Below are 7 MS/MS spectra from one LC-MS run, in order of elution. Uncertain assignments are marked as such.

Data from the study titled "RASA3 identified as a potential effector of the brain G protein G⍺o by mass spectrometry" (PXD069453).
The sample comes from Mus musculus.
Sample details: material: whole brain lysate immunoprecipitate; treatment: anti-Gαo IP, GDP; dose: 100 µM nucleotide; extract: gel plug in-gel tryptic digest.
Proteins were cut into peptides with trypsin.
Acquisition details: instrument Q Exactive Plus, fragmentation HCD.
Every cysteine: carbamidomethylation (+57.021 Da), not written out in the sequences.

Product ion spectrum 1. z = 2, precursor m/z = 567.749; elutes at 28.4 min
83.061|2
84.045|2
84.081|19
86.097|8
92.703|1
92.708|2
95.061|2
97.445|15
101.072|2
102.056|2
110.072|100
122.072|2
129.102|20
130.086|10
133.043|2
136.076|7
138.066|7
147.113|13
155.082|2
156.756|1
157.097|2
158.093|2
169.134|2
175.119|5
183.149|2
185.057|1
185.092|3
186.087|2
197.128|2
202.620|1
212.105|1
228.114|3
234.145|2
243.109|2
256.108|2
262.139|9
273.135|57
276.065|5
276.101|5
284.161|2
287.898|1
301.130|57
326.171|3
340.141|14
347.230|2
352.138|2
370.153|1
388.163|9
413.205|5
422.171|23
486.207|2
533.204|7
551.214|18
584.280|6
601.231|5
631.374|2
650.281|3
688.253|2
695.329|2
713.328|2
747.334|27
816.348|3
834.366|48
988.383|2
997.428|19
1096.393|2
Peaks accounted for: 147.113 (y(1) +K), 262.139 (y(2) +D), 422.171 (y(3) +C), 551.214 (y(4) +E), 650.281 (y(5) +V), 747.334 (y(6) +P), 834.366 (y(7) +S), 997.428 (y(8) +Y), 301.130 (b(2) +HY), 388.163 (b(3) +S), 243.109 (b(4) 2+ +P), 584.280 (b(5) +V), 713.328 (b(6) +E), 988.383 (b(8) +CD), 129.102 (y(1)-H2O), 130.086 (y(1)-NH3), 533.204 (y(4)-H2O), 816.348 (y(7)-H2O), 370.153 (b(3)-H2O), 273.135 (a(2)), 157.097 (int(SP-CO)), 169.134 (int(PV-CO)), 185.092 (int(SP)), 197.128 (int(PV)), 276.065 (int(CD)), 284.161 (int(SPV)), 326.171 (int(PVE)), 413.205 (int(SPVE)), 601.231 (int(PVECD)), 84.045 (imm. E-H2O), 84.081 (imm. K-NH3), 102.056 (imm. E), 110.072 (imm. H), 133.043 (imm. C(cam)), 136.076 (imm. Y)
Proposed peptide: HYSPVECDK (confidence 99%)
Bond coverage: 8 of 8
Protein: Disks large homolog 2 (Dlg2, Q91XM9)
Species: Mus musculus
Neutral mass: 1133.483 Da

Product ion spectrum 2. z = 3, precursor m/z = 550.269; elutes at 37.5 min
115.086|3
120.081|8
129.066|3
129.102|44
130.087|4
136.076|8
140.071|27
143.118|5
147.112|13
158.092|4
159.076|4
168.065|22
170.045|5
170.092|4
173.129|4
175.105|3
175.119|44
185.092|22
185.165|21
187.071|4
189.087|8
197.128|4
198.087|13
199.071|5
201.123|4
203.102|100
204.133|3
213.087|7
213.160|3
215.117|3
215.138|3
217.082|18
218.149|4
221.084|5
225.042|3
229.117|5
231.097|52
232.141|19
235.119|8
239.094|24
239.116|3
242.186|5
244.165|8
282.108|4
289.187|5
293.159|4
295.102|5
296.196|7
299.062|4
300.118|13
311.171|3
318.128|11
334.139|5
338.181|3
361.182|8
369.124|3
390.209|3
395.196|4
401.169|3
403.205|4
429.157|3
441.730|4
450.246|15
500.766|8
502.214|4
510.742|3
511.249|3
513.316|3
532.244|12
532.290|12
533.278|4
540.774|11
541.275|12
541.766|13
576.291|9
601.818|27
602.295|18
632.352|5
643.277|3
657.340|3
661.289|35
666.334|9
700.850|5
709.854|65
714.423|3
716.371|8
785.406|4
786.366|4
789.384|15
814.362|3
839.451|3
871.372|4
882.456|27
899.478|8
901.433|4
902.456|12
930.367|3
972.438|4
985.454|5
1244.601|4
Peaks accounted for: 175.119 (y(1) +R), 338.181 (y(2) +Y), 532.290 (y(4) +PP), 899.478 (y(8)), 450.246 (y(8) 2+), 500.766 (y(9) 2+ +T), 601.818 (y(11) 2+ +TT), 666.334 (y(12) 2+ +E), 709.854 (y(13) 2+ +S), 231.097 (b(2) +TE), 318.128 (b(3) +S), 158.092 (y(1)-NH3), 785.406 (y(7)-NH3), 882.456 (y(8)-NH3), 441.730 (y(8)-NH3 2+), 657.340 (y(12)-H2O 2+), 700.850 (y(13)-H2O 2+), 213.087 (b(2)-H2O), 300.118 (b(3)-H2O), 429.157 (b(4)-H2O), 203.102 (a(2)), 189.087 (int(ES-CO)), 199.071 (int(ES-H2O)), 217.082 (int(ES)), 136.076 (imm. Y)
Proposed peptide: TESETTTPGGRPPYR (confidence 99%)
Bond coverage: 8 of 14
Protein: Signal-induced proliferation-associated 1-like protein 3 (Sipa1l3, G3X9J0)
Species: Mus musculus
Neutral mass: 1647.785 Da

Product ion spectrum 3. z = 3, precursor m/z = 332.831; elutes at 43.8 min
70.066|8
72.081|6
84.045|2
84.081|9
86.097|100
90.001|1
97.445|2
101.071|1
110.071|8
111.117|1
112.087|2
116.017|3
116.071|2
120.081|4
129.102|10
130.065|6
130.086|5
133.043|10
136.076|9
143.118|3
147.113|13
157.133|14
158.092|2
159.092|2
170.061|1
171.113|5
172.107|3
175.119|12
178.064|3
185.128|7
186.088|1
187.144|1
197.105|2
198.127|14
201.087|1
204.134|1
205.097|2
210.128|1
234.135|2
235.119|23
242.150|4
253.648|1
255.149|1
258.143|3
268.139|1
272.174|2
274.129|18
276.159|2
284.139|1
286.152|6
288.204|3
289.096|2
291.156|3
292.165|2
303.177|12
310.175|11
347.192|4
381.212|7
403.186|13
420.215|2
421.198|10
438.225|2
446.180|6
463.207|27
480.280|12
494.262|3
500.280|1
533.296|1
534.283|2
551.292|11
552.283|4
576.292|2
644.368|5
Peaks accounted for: 175.119 (y(1) +R), 303.177 (y(2) +Q), 463.207 (y(3) +C), 576.292 (y(4) +I), 235.119 (b(2) +HP), 421.198 (b(3) +W), 534.283 (b(4) +I), 158.092 (y(1)-NH3), 286.152 (y(2)-NH3), 446.180 (y(3)-NH3), 403.186 (b(3)-H2O), 284.139 (int(PW)), 289.096 (int(CQ)), 70.066 (imm. P), 84.045 (imm. Q-NH3), 86.097 (imm. L/I), 101.071 (imm. Q), 110.071 (imm. H), 112.087 (imm. R-NH3), 133.043 (imm. C(cam)), 159.092 (imm. W)
Proposed peptide: HPWICQR (confidence 99%)
Bond coverage: 5 of 6
Protein: Calcium/calmodulin-dependent protein kinase type II subunit delta (Camk2d, Q6PHZ2)
Species: Mus musculus
Neutral mass: 995.471 Da

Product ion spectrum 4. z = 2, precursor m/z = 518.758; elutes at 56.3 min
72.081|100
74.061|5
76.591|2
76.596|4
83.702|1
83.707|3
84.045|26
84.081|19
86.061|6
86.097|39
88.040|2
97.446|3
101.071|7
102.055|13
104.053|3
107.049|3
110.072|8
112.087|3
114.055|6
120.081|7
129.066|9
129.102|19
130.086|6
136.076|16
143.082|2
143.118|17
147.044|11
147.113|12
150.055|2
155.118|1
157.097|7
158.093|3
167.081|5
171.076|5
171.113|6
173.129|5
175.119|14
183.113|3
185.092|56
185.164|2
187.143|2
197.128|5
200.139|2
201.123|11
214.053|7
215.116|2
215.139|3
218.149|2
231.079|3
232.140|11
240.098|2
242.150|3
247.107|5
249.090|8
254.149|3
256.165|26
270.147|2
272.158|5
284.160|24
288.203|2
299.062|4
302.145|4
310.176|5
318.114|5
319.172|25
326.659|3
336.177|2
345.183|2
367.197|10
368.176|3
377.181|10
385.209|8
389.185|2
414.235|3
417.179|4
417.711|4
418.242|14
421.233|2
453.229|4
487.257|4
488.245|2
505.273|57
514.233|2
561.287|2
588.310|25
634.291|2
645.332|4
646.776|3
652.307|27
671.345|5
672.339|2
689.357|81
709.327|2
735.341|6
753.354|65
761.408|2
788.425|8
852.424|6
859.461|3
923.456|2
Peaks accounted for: 175.119 (y(1) +R), 232.140 (y(2) +G), 319.172 (y(3) +S), 418.242 (y(4) +V), 505.273 (y(5) +S), 652.307 (y(6) +M[Oxidation]), 326.659 (y(6) 2+), 753.354 (y(7) +T), 377.181 (y(7) 2+), 852.424 (y(8) +V), 923.456 (y(9) +A), 114.055 (b(1) +[Acetyl]-A), 185.092 (b(2) +A), 284.160 (b(3) +V), 385.209 (b(4) +T), 158.093 (y(1)-NH3), 215.116 (y(2)-NH3), 302.145 (y(3)-NH3), 487.257 (y(5)-H2O), 488.245 (y(5)-NH3), 588.310 (y(6)-CH4SO), 634.291 (y(6)-H2O), 689.357 (y(7)-CH4SO), 735.341 (y(7)-H2O), 345.183 (y(7)-CH4SO 2+), 368.176 (y(7)-H2O 2+), 788.425 (y(8)-CH4SO), 417.711 (y(8)-H2O 2+), 859.461 (y(9)-CH4SO), 453.229 (y(9)-H2O 2+), 167.081 (b(2)-H2O), 367.197 (b(4)-H2O), 514.233 (b(5)-H2O), 86.061 (a(1)), 157.097 (a(2)), 256.165 (a(3)), 143.118 (int(AV-CO)), 171.113 (int(AV)), 173.129 (int(VT-CO)), 183.113 (int(VT-H2O)), 201.123 (int(VT)), 231.079 (int(TM[Oxidation]-H2O)), 249.090 (int(TM[Oxidation])), 254.149 (int(AVT-H2O)), 272.158 (int(AVT)), 72.081 (imm. V), 74.061 (imm. T), 104.053 (imm. M), 112.087 (imm. R-NH3)
Proposed peptide: [Acetyl]-AAVTM[Oxidation]SVSGR (confidence 99%)
Bond coverage: 9 of 9
Protein: Myosin-14 (Myh14, Q6URW6)
Species: Mus musculus
Neutral mass: 1035.501 Da

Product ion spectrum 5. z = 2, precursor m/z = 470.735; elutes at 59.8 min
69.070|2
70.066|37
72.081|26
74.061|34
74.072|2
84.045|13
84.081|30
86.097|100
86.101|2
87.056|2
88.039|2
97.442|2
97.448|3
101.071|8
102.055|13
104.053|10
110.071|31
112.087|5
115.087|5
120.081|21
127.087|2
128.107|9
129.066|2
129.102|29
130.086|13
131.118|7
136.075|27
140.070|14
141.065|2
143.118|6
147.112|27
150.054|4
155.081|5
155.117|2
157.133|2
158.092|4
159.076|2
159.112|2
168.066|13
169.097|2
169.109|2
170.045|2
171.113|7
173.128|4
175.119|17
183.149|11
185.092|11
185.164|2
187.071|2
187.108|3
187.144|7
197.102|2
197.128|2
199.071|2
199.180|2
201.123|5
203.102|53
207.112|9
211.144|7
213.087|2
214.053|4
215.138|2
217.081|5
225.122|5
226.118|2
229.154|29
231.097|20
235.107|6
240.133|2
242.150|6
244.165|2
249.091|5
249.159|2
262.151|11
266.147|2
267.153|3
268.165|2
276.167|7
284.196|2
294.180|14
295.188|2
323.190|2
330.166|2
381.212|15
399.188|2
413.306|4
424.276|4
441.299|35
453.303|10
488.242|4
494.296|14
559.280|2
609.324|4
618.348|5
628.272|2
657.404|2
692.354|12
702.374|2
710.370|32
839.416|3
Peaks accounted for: 147.112 (y(1) +K), 294.180 (y(2) +F), 381.212 (y(3) +S), 494.296 (y(4) +L), 609.324 (y(5) +D), 710.370 (y(6) +T), 839.416 (y(7) +E), 231.097 (b(2) +TE), 129.102 (y(1)-H2O), 130.086 (y(1)-NH3), 692.354 (y(6)-H2O), 213.087 (b(2)-H2O), 74.061 (a(1)), 203.102 (a(2)), 330.166 (int(TDL)), 84.045 (imm. E-H2O), 84.081 (imm. K-NH3), 86.097 (imm. L/I), 88.039 (imm. D), 102.055 (imm. E), 120.081 (imm. F)
Proposed peptide: TETDLSFK (confidence 98%)
Bond coverage: 7 of 7
Protein: Proto-oncogene tyrosine-protein kinase Src (Src, P05480)
Species: Mus musculus
Neutral mass: 939.455 Da

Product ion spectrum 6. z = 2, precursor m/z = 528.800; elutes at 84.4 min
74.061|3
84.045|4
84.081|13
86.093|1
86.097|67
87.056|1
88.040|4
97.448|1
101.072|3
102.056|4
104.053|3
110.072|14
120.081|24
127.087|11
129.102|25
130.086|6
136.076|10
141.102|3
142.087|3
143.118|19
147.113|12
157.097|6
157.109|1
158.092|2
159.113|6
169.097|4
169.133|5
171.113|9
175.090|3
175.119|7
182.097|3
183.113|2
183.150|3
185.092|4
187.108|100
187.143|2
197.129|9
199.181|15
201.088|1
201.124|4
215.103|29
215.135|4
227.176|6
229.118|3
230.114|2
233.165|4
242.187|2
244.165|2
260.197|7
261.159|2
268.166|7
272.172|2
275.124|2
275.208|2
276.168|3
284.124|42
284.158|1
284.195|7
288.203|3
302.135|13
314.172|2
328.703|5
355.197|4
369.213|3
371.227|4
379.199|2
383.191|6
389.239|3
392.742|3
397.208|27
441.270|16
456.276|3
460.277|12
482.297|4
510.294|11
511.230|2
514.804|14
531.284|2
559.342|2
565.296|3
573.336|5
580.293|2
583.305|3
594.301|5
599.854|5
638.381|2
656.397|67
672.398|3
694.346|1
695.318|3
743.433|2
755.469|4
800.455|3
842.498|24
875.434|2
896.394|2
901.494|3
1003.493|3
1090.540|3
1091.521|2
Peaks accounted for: 147.113 (y(1) +K), 260.197 (y(2) +I), 389.239 (y(3) +E), 460.277 (y(4) +A), 559.342 (y(5) +V), 656.397 (y(6) +P), 328.703 (y(6) 2+), 755.469 (y(7) +V), 842.498 (y(8) +S), 215.103 (b(2) +DV), 302.135 (b(3) +S), 129.102 (y(1)-H2O), 130.086 (y(1)-NH3), 242.187 (y(2)-H2O), 371.227 (y(3)-H2O), 638.381 (y(6)-H2O), 284.124 (b(3)-H2O), 383.191 (b(4)-H2O), 88.040 (a(1)), 187.108 (a(2)), 143.118 (int(VA-CO)), 169.133 (int(VP-CO)), 171.113 (int(VA)), 197.129 (int(VP)), 201.088 (int(AE)), 268.166 (int(PVA)), 284.158 (int(SVP)), 314.172 (int(AEI)), 397.208 (int(PVAE)), 510.294 (int(PVAEI)), 84.045 (imm. E-H2O), 84.081 (imm. K-NH3), 86.097 (imm. L/I), 102.056 (imm. E)
Proposed peptide: DVSVPVAEIK (confidence 99%)
Bond coverage: 8 of 9
Protein: Phosphofurin acidic cluster sorting protein 1 (Pacs1, Q8K212)
Species: Mus musculus
Neutral mass: 1055.585 Da

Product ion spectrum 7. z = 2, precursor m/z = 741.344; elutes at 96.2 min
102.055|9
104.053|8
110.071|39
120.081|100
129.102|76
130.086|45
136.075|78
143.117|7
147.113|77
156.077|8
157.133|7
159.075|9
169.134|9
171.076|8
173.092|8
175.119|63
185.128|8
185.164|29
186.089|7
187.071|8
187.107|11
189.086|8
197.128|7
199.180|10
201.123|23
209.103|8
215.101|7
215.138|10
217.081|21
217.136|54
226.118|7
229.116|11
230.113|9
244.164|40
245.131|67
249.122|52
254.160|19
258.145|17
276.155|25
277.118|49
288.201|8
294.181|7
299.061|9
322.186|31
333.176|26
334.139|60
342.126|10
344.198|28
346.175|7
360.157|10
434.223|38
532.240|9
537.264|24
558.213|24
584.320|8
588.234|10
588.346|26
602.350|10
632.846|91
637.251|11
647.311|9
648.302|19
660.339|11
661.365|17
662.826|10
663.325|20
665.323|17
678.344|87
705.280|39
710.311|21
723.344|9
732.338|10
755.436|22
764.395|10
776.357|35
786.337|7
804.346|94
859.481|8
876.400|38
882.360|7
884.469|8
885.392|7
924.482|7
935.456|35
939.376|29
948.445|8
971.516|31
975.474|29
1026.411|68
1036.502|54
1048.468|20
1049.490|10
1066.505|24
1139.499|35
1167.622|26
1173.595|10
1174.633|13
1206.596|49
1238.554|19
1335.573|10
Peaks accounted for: -
Proposed peptide: unassigned
Neutral mass: 1480.673 Da
Some peaks fit a peptide that may have been co-isolated: MLVISGGDGSEDFR (2+, m/z 741.85): 175.119 (y(1)), 245.131 (b(2)), 322.186 (y(2)), 344.198 (b(3)), 710.311 (y(6)), 882.360 (y(8)), 939.376 (y(9)), 1026.411 (y(10)), 1139.499 (y(11))